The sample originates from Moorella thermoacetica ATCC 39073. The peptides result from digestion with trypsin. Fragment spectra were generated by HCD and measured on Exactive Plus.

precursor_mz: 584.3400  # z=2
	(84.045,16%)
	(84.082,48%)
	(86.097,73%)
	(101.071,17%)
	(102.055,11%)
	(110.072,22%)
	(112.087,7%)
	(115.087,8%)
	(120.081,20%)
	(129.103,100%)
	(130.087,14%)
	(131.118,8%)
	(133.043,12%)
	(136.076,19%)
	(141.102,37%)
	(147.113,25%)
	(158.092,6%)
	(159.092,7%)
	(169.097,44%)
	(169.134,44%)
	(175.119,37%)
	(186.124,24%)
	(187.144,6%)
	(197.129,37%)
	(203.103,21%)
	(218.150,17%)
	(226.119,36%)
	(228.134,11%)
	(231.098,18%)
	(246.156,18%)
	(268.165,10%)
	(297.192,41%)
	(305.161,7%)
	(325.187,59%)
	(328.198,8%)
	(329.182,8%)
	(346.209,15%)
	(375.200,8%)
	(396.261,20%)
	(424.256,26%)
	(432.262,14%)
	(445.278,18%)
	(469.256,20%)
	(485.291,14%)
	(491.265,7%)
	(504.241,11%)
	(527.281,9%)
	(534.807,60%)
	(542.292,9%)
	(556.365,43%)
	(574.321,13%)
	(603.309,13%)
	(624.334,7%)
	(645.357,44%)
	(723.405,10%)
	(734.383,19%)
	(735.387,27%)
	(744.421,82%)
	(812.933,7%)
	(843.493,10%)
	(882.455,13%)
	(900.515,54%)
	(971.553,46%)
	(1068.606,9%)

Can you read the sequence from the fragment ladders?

In neutral form, the 2+ precursor at m/z 584.3400 has a mass of 1166.665 Da.

y series read C-terminus first; origin at water plus a proton (19.018):
y1 147.113: +128.095 = K
y2 218.150: +71.037 = A
y3 346.209: +128.059 = Q
y4 445.278: +99.069 = V
y5 574.321: +129.043 = E
y6 645.357: +71.036 = A
y7 744.421: +99.064 = V
y8 843.493: +99.072 = V
y9 900.515: +57.022 = G
y10 971.553: +71.038 = A
y11 1068.606: +97.053 = P
From: last y ion; to: whole peptide (MH+); difference: 99.07 = V

b ions read from the N-terminal end; the starting point is a proton (1.007):
b2 197.129: +196.122 = perhaps P + V (order unknown)
b3 268.165: +71.036 = A
b4 325.187: +57.022 = G
b5 424.256: +99.069 = V
b ion 723.405: +299.149 = perhaps L/I + W (order unknown)

The matching sequence is VPAGVVAEVQAK, which has a calculated mass of 1166.666 Da.

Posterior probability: 0.99
Annotated peaks:
- 84.045: imm. E-H2O
- 84.082: imm. K-NH3
- 101.071: imm. Q
- 102.055: imm. E
- 129.103: y1-H2O
- 130.087: y1-NH3
- 147.113: y1
- 169.134: a2
- 197.129: b2
- 218.150: y2
- 226.119: int(PAG)
- 228.134: int(AGV)
- 268.165: b3
- 297.192: a4
- 325.187: b4
- 328.198: y3-H2O
- 329.182: y3-NH3
- 346.209: y3
- 396.261: a5
- 424.256: b5
- 445.278: y4
- 534.807: y11 2+
- 574.321: y5
- 645.357: y6
- 723.405: b8
- 744.421: y7
- 843.493: y8
- 900.515: y9
- 971.553: y10
- 1068.606: y11